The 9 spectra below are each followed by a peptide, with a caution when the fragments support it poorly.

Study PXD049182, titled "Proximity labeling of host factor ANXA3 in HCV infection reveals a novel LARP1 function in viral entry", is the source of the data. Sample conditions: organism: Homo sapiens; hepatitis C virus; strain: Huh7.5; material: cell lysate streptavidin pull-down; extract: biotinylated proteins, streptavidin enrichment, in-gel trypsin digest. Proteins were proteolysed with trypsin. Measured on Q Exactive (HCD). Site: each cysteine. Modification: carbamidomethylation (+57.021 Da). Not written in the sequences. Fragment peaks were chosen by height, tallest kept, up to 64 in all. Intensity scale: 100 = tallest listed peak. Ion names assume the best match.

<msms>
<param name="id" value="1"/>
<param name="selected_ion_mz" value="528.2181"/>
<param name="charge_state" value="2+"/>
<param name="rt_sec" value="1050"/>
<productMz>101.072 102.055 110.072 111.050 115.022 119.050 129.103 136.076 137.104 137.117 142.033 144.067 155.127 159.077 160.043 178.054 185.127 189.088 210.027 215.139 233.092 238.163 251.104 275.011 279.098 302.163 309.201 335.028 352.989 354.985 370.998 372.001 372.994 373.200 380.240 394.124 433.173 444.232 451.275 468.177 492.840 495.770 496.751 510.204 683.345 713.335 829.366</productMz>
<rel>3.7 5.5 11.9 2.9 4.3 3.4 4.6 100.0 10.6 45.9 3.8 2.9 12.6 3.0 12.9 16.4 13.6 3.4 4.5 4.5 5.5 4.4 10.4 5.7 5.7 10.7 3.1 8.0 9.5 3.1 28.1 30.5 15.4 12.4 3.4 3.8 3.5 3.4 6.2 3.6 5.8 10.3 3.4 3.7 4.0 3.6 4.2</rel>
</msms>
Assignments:
  136.076 immonium Y
  137.117 y1-H2O
  155.127 y1
  238.163 y2-CH4SO
  251.104 a2
  279.098 b2
  302.163 y2
  309.201 y3-CH4SO
  373.200 y3
  394.124 b3
  713.335 y7-CH4SO
Putative peptide: YDDMASAM[Oxidation]K[Label:13C(6)15N(2)] - possible

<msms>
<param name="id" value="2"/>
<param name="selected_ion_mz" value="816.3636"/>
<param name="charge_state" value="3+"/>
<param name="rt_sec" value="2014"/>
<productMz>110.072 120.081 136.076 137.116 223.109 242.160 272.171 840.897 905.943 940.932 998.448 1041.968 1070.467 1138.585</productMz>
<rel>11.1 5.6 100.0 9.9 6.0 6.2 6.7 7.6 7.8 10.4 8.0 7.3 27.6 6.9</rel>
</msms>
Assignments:
  110.072 immonium H
  136.076 immonium Y
  137.116 y1-H2O
  242.160 y2
  840.897 y13(2+)
  940.932 y15(2+)
  998.448 y16(2+)
  1041.968 y17(2+)
  1070.467 y18(2+)
Putative peptide: GSYGSDAEEEEYR[Label:13C(6)15N(4)]QQLSEHSK[Label:13C(6)15N(2)] - probable
Mods: a heavy SILAC label on R13 and a heavy SILAC label on K21 | Molecular formula: C88[13C]12H149N23[15N]6O42 | From protein: Tight junction protein 2 (TJP2, Q9UDY2)

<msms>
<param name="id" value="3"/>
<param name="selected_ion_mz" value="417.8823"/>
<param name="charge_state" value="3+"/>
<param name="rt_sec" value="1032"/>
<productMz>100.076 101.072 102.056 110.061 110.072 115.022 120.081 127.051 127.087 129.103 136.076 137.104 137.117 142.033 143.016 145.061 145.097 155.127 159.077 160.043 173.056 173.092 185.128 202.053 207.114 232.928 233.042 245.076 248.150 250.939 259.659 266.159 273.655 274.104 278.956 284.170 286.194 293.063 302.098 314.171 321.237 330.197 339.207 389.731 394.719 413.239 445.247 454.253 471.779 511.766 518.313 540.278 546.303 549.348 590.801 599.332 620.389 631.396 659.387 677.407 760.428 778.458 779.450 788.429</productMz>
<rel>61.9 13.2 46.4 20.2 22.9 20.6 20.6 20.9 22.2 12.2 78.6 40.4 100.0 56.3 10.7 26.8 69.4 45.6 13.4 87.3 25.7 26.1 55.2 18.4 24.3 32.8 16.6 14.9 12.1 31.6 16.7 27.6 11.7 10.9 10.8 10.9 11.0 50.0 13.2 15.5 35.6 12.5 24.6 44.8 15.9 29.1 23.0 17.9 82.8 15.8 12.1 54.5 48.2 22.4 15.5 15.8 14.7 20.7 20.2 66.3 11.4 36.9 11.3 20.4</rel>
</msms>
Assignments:
  102.056 immonium E
  145.097 a2
  173.092 b2
  185.128 y1
  274.104 internal TGD
  302.098 internal GDE
  314.171 y2
  339.207 y6(2+)
  389.731 y7(2+)
  413.239 y3
  445.247 y8-H2O(2+)
  454.253 y8(2+)
  511.766 y9(2+)
  540.278 y10(2+)
  549.348 y4
  590.801 y11(2+)
  620.389 y5
  677.407 y6
  778.458 y7
Putative peptide: ATGDETGAK[Label:13C(6)15N(2)]VER[Label:13C(6)15N(4)] - confident
Mods: a heavy SILAC label on K9 and a heavy SILAC label on R12 | Molecular formula: C37[13C]12H84N10[15N]6O21 | From protein: Small ribosomal subunit protein eS1 (RPS3A, P61247)

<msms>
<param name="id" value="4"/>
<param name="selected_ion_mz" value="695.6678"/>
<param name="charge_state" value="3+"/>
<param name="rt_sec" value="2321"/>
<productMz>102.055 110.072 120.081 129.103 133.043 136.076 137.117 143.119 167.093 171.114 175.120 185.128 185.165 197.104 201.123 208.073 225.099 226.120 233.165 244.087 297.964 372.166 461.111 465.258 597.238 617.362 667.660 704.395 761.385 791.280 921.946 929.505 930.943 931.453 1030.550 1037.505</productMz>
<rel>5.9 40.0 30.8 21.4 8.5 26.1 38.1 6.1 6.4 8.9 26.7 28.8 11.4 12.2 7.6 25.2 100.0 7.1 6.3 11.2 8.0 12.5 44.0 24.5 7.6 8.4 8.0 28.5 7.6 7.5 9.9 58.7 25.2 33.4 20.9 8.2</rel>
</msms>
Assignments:
  102.055 immonium E
  110.072 immonium H
  120.081 immonium F
  133.043 immonium C(cam)
  185.128 y1
  197.104 a2
  201.123 internal SL
  225.099 b2
  226.120 internal PQ
  372.166 b3
  465.258 y8(2+)
  617.362 y5
  704.395 y6
  921.946 y15-H2O(2+)
  929.505 y8
  930.943 y15(2+)
  931.453 y15(2+) 13C
  1030.550 y9
Putative peptide: SHFECEK[Label:13C(6)15N(2)]ETPQSLAFTR[Label:13C(6)15N(4)] - probable
Mods: a heavy SILAC label on K7 and a heavy SILAC label on R17 | Molecular formula: C77[13C]12H135N19[15N]6O30S | From protein: Tight junction protein 2 (TJP2, Q9UDY2)

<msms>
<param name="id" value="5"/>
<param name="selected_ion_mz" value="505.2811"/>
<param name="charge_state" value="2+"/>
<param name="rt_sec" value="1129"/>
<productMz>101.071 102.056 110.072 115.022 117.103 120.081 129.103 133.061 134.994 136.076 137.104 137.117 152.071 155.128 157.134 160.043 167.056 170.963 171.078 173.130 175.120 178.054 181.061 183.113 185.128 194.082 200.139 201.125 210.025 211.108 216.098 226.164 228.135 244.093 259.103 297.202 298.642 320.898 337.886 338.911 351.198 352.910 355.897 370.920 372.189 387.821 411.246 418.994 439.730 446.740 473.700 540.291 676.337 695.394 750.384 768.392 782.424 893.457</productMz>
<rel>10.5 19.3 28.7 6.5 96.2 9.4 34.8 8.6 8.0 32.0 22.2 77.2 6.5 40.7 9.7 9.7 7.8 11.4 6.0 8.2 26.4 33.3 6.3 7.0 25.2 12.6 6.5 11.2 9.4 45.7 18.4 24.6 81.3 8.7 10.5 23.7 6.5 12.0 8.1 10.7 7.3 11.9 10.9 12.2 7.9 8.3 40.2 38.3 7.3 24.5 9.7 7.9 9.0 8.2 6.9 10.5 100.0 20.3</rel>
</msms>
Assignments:
  101.071 immonium Q
  137.117 y1-H2O
  155.128 y1
  200.139 a2
  211.108 b2-NH3
  226.164 y2
  228.135 b2
  259.103 internal SGN
  297.202 y3
  372.189 b4
  411.246 y4
  446.740 y9-H2O(2+)
  695.394 y7
  782.424 y8
  893.457 y9-NH3
Putative peptide: VQSGNINAAK[Label:13C(6)15N(2)] - confident
Mods: a heavy SILAC label on K10 | Molecular formula: C35[13C]6H72N12[15N]2O15 | From protein: T-complex protein 1 subunit gamma (CCT3, P49368)

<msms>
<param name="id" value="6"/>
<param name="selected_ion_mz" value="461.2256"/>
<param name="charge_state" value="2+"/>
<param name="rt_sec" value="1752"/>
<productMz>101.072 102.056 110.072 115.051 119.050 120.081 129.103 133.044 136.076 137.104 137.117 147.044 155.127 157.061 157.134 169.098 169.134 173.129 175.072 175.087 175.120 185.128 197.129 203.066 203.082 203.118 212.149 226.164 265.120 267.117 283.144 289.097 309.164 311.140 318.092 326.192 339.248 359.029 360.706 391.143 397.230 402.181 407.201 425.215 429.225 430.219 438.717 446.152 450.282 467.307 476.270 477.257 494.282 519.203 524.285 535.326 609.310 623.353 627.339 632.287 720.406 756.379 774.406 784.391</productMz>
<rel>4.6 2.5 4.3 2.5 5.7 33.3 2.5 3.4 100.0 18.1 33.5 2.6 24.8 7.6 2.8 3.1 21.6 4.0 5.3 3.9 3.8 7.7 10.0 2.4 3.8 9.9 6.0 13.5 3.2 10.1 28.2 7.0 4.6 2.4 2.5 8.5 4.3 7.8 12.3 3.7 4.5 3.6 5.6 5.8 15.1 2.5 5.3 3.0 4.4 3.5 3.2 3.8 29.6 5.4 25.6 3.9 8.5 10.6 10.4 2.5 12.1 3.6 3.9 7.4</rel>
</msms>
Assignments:
  101.072 immonium Q
  120.081 immonium F
  133.044 immonium C(cam)
  137.117 y1-H2O
  155.127 y1
  226.164 y2
  267.117 a2
  339.248 y3
  391.143 b3-CH4SO
  429.225 parent-CH4SO(2+)
  450.282 y4-NH3
  467.307 y4
  519.203 b4-CH4SO
  627.339 y5
  632.287 b5-CH4SO
  774.406 y6
Putative peptide: M[Oxidation]FCQLAK[Label:13C(6)15N(2)] - probable
Mods: oxidation on M1 and a heavy SILAC label on K7 | Molecular formula: C33[13C]6H64N8[15N]2O11S2 | From protein: Cellular tumor antigen p53 (TP53, P04637)

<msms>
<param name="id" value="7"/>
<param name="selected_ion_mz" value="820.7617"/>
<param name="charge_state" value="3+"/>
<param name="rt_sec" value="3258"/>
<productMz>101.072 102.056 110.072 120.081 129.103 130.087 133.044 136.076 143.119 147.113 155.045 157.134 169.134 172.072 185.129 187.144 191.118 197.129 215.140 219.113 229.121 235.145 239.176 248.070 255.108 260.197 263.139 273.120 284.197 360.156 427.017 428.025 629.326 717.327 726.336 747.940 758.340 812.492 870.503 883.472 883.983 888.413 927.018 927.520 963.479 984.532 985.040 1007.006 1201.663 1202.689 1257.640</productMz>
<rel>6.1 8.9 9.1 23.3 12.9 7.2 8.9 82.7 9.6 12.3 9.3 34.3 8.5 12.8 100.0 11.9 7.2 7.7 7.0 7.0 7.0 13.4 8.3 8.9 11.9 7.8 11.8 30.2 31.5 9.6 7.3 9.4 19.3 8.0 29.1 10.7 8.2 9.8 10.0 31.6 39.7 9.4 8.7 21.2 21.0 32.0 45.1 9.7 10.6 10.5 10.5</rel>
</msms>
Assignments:
  102.056 immonium E
  120.081 immonium F
  129.103 y1-H2O
  130.087 y1-NH3
  133.044 immonium C(cam)
  136.076 immonium Y
  147.113 y1
  157.134 a2
  185.129 b2
  187.144 y3(2+)
  197.129 internal IT-H2O
  215.140 internal IT
  235.145 internal VY-CO
  248.070 internal SC
  260.197 y2
  263.139 internal VY
  284.197 b3
  360.156 internal PFD
  883.472 y16(2+)
  1007.006 y18(2+)
Putative peptide: IAVYSCPFDGM[Oxidation]ITETKGTVLIK isolated at M+1 - probable
Mods: oxidation on M11 | Molecular formula: C110H179N25O34S2 | From protein: T-complex protein 1 subunit theta (CCT8, P50990)

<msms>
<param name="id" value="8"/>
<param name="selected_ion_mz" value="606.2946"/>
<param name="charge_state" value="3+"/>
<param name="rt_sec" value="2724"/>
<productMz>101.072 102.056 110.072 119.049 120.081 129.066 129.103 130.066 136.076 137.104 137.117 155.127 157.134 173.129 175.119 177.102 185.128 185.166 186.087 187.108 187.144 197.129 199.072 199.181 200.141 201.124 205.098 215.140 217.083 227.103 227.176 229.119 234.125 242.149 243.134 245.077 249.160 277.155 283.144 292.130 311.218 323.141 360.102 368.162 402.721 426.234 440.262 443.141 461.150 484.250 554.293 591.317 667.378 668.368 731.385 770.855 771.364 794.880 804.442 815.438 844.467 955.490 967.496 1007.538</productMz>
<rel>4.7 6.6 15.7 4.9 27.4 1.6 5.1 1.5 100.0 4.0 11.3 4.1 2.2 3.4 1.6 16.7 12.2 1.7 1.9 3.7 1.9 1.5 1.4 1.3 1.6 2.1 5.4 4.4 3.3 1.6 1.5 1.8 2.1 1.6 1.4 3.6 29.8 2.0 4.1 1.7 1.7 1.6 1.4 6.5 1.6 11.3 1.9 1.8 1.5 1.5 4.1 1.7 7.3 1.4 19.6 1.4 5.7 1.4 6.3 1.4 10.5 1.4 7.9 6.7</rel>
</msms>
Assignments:
  101.072 immonium Q
  102.056 immonium E
  110.072 immonium H
  136.076 immonium Y
  185.128 y1
  187.144 internal TI-CO
  197.129 internal TI-H2O
  199.072 internal DT-H2O
  201.124 internal LD-CO
  215.140 internal TI
  217.083 internal DT
  229.119 internal LD
  242.149 y2
  245.077 internal DE
  249.160 a2
  277.155 b2
  360.102 internal DED
  402.721 y7(2+)
  426.234 y4
  461.150 internal DEDT
  484.250 y8(2+)
  554.293 y5
  591.317 y10(2+)
  667.378 y6
  804.442 y7
  967.496 y8
Putative peptide: YLDEDTIYHLQPSGR[Label:13C(6)15N(4)] - probable
Mods: a heavy SILAC label on R15 | Molecular formula: C74[13C]6H119N17[15N]4O27 | From protein: S-adenosylmethionine synthase isoform type-2 (MAT2A, P31153)

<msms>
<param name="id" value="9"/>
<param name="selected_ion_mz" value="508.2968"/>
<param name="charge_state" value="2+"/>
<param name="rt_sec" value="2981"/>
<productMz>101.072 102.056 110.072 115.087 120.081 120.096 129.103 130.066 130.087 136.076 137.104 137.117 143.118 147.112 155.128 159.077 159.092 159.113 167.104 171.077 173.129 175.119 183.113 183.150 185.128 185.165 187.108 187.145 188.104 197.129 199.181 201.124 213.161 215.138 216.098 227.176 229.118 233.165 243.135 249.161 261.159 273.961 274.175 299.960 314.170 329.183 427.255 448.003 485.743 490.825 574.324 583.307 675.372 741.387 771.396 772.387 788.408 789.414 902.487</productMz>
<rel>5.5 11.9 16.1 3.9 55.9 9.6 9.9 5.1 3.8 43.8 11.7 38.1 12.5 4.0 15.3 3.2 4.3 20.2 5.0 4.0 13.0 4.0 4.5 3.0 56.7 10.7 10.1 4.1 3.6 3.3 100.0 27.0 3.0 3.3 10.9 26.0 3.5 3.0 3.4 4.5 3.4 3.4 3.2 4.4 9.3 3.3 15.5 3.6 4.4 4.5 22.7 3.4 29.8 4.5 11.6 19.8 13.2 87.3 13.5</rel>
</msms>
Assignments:
  102.056 immonium E
  120.081 immonium F
  185.128 y1
  188.104 internal NT-CO
  199.181 a2
  215.138 internal LE-CO
  216.098 internal NT
  227.176 b2
  233.165 internal FL-CO
  243.135 internal LE
  261.159 internal FL
  314.170 y2
  329.183 y5-H2O(2+)
  427.255 y3
  574.324 y4
  675.372 y5
  772.387 y6-NH3
  789.414 y6
Putative peptide: LLNTFLER[Label:13C(6)15N(4)] - confident
Mods: a heavy SILAC label on R8 | Molecular formula: C40[13C]6H76N8[15N]4O13 | From protein: Cytoplasmic dynein 1 heavy chain 1 (DYNC1H1, Q14204)